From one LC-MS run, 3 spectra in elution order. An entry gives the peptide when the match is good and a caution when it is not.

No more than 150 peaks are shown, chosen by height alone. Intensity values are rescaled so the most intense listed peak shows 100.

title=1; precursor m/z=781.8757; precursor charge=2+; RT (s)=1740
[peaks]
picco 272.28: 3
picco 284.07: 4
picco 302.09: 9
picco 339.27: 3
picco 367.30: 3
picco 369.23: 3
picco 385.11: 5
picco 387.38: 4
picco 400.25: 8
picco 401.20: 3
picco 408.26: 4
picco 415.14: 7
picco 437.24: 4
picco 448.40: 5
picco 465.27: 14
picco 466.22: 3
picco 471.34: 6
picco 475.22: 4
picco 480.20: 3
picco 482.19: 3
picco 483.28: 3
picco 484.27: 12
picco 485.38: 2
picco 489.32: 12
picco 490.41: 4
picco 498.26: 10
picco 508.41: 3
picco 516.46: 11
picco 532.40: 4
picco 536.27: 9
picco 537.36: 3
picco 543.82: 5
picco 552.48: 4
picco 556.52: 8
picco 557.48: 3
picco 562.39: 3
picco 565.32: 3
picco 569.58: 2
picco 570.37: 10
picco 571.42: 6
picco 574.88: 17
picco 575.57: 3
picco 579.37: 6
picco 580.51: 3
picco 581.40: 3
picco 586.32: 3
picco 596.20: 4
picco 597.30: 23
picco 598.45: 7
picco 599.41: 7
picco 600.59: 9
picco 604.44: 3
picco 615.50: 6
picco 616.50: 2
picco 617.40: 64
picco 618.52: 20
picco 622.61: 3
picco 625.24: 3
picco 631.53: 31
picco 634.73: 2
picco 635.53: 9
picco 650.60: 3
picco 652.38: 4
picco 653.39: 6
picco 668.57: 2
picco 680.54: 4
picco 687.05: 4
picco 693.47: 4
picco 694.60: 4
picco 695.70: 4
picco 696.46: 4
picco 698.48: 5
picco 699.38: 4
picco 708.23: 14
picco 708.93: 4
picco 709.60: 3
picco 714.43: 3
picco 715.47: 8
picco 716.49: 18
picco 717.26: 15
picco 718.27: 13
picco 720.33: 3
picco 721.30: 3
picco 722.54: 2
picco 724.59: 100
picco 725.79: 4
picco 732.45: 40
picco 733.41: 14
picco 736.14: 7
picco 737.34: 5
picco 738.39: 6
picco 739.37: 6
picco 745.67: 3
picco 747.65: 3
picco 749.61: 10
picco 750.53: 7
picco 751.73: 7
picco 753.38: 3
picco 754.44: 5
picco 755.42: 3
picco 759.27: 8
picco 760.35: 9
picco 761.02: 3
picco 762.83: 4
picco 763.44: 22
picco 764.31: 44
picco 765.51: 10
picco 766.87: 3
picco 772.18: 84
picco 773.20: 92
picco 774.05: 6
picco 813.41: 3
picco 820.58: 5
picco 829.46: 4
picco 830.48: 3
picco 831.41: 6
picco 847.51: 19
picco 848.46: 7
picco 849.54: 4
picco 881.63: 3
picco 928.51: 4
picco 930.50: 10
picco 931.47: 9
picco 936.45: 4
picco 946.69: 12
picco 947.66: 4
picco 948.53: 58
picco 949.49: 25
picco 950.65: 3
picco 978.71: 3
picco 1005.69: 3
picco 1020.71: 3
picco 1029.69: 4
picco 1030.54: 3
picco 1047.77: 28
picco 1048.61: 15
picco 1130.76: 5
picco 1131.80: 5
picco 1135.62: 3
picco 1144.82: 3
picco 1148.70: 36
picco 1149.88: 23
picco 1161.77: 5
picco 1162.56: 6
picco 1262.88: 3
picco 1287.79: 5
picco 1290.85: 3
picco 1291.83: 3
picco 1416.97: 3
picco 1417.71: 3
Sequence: N[Deamidated]GEITVTDDQGREK (confidence 98%)
Mods: deamidation on N1 | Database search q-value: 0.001 | Residues whose order the peaks leave open: G2-E3, G11-K14
Ion assignments: 302.09 (b3), 387.38 (a4), 471.34 (y4-H2O), 489.32 (y4), 490.41 (y4 iso1), 498.26 (b5-H2O), 516.46 (b5), 574.88 (y10++), 597.30 (b6-H2O), 599.41 (y5-H2O), 617.40 (y5), 618.52 (y5 iso1), 631.53 (y11++), 698.48 (b7-H2O), 714.43 (y6-H2O), 715.47 (y6-NH3 or y13-H2O++), 716.49 (b7), 724.59 (y13++), 732.45 (y6), 733.41 (y6 iso1), 773.20 (parent-H2O++), 813.41 (b8-H2O), 829.46 (y7-H2O), 831.41 (b8), 847.51 (y7), 848.46 (y7 iso1), 928.51 (b9-H2O), 930.50 (y8-H2O), 948.53 (y8), 949.49 (y8 iso1), 1047.77 (y9), 1048.61 (y9 iso1), 1148.70 (y10), 1149.88 (y10 iso1)

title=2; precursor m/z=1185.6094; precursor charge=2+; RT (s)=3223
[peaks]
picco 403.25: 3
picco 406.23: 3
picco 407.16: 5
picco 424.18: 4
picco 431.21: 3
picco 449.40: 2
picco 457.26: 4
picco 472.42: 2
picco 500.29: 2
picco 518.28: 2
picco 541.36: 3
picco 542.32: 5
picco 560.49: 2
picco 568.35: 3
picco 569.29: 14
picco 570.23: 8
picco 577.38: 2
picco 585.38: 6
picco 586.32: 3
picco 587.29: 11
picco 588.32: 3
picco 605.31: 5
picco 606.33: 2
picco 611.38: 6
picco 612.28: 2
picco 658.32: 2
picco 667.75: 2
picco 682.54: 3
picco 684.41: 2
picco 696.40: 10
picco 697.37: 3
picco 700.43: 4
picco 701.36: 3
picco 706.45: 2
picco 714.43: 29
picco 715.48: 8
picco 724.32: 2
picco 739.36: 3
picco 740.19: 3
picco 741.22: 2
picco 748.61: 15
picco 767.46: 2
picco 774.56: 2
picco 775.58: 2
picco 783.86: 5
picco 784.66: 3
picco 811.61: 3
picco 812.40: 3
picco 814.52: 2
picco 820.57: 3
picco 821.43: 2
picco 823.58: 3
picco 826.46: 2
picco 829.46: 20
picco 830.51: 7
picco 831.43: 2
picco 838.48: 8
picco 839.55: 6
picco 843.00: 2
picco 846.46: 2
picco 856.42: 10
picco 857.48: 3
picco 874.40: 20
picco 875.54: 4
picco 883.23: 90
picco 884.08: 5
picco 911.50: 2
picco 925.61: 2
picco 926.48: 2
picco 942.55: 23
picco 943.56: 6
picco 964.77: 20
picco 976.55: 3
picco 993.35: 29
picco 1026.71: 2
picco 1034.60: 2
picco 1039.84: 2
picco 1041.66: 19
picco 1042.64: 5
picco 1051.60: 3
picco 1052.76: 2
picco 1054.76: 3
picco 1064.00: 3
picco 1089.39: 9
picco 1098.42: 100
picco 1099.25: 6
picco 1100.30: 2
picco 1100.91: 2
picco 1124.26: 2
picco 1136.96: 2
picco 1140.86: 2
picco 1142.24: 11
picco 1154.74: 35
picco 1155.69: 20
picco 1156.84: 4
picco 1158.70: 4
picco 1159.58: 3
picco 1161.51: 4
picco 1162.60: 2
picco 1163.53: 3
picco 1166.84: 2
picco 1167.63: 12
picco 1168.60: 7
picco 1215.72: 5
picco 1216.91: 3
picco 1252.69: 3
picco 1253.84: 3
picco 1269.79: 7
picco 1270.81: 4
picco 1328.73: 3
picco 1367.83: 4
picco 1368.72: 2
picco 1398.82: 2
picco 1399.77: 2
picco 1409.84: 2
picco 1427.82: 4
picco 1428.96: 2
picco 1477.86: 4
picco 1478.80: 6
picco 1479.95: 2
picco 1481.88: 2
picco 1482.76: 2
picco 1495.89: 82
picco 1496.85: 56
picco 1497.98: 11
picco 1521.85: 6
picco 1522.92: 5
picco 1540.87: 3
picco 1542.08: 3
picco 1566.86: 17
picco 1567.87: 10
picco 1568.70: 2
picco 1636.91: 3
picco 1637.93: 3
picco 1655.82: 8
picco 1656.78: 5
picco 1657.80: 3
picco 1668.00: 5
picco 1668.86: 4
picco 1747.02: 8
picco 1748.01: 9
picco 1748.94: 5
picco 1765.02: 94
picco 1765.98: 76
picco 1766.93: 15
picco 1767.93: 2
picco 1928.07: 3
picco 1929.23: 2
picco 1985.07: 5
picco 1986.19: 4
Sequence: SSPLGYPTAPEDLVIDEQGRPK selected as M+1 (confidence 99%)
Mods: none | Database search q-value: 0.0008 | Residues whose order the peaks leave open: P3-L4, G19-K22
Ion assignments: 424.18 (b5-H2O), 457.26 (y4), 568.35 (y5-NH3), 577.38 (a6), 585.38 (y5), 586.32 (y5 iso1), 587.29 (b6-H2O), 605.31 (b6), 606.33 (b6 iso1), 684.41 (b7-H2O), 696.40 (y6-H2O), 714.43 (y6), 715.48 (y6 iso1), 748.61 (y13++), 812.40 (y7-NH3), 829.46 (y7), 830.51 (y7 iso1), 846.46 (a9), 856.42 (b9-H2O), 874.40 (b9), 875.54 (b9 iso1), 883.23 (y16++), 942.55 (y8), 964.77 (y17++), 993.35 (y18++), 1041.66 (y9), 1042.64 (y9 iso1), 1089.39 (y20-H2O++), 1098.42 (y20++), 1154.74 (y10), 1155.69 (y10 iso1), 1215.72 (b12), 1216.91 (b12 iso1), 1252.69 (y11-NH3), 1253.84 (y11-NH3 iso1), 1269.79 (y11), 1270.81 (y11 iso1), 1328.73 (b13), 1398.82 (y12), 1409.84 (b14-H2O), 1427.82 (b14), 1428.96 (b14 iso1), 1477.86 (y13-H2O), 1478.80 (y13-NH3), 1479.95 (y13-NH3 iso1), 1495.89 (y13), 1496.85 (y13 iso1), 1540.87 (b15), 1566.86 (y14), 1567.87 (y14 iso1), 1655.82 (b16), 1656.78 (b16 iso1), 1668.00 (y15), 1668.86 (y15 iso1), 1747.02 (y16-H2O), 1748.01 (y16-H2O iso1), 1765.02 (y16), 1765.98 (y16 iso1), 1928.07 (y17), 1929.23 (y17 iso1), 1985.07 (y18), 1986.19 (y18 iso1)

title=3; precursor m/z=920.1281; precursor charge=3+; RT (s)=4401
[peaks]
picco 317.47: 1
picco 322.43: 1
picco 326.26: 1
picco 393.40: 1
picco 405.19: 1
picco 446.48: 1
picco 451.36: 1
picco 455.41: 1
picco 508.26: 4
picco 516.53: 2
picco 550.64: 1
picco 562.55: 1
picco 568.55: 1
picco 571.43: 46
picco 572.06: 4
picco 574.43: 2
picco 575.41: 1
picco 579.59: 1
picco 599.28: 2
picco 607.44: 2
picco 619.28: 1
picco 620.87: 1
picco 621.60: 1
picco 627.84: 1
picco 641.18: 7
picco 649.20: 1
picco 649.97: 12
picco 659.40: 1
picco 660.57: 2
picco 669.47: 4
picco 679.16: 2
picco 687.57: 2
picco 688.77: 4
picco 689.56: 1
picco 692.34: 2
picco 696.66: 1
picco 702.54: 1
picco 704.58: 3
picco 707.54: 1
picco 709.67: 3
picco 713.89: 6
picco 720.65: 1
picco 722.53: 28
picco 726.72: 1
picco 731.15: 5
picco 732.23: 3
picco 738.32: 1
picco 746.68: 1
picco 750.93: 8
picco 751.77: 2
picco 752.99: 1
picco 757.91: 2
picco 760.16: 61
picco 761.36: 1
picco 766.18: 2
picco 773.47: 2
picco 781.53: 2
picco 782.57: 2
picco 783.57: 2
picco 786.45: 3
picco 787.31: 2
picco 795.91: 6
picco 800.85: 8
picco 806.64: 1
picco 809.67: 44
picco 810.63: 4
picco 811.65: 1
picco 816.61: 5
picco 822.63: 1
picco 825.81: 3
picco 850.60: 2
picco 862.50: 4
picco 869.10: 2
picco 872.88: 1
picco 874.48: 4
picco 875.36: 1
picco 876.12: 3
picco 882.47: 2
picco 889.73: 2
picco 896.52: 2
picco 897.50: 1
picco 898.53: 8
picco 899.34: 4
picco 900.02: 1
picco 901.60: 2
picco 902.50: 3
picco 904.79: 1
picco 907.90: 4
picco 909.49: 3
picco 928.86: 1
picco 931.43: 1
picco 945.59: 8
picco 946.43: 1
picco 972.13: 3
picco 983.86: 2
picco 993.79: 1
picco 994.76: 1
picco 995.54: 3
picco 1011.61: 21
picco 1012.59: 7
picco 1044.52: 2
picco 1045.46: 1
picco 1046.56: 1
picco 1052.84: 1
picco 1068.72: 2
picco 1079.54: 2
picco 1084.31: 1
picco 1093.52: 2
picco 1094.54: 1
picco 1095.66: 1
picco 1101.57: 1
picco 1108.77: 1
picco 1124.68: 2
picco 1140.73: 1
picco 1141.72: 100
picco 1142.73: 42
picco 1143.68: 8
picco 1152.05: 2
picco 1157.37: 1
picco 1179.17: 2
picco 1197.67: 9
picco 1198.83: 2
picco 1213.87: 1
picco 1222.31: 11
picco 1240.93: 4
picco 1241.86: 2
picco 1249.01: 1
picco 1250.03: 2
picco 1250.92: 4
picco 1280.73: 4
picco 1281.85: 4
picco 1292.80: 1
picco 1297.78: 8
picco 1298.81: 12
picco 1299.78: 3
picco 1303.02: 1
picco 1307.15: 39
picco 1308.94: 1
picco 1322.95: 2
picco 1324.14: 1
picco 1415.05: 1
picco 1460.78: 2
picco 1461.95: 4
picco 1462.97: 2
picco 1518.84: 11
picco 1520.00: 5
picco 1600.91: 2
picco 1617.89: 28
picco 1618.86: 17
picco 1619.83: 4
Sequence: [Carbamyl]-VIHEFGGDIGETYGVPVEEIQEGIK (confidence 75%)
Ion assignments: 571.43 (y10++), 574.43 (y5), 575.41 (y5 iso1), 687.57 (y6), 731.15 (y13++), 750.93 (b14-H2O++), 760.16 (b14++), 800.85 (b15-H2O++ or b15-NH3++), 809.67 (b15++), 816.61 (y7), 874.48 (y16++), 898.53 (b8), 899.34 (b8 iso1), 945.59 (y8), 946.43 (y8 iso1), 972.13 (b18++), 1011.61 (b9), 1012.59 (b9 iso1), 1068.72 (b10), 1141.72 (y10), 1142.73 (y10 iso1), 1197.67 (b11), 1198.83 (b11 iso1), 1240.93 (y11), 1241.86 (y11 iso1), 1297.78 (y12), 1298.81 (b12), 1518.84 (b14), 1520.00 (b14 iso1), 1617.89 (b15), 1618.86 (b15 iso1)

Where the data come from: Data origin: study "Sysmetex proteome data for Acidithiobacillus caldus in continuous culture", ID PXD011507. Origin (species): Acidithiobacillus caldus. Conditions of this sample: strain: DSM 8584; genome: GCF_000175575.2; setting: axenic continuous culture, 38 °C; medium: Mackintosh basal salt medium with 5 mM potassium tetrathionate, pH 2.0. Proteins were cut into peptides with trypsin. Instrument = LTQ Orbitrap Elite; fragmentation = CID. Fragments were measured at unit resolution, so match them within 0.5 m/z.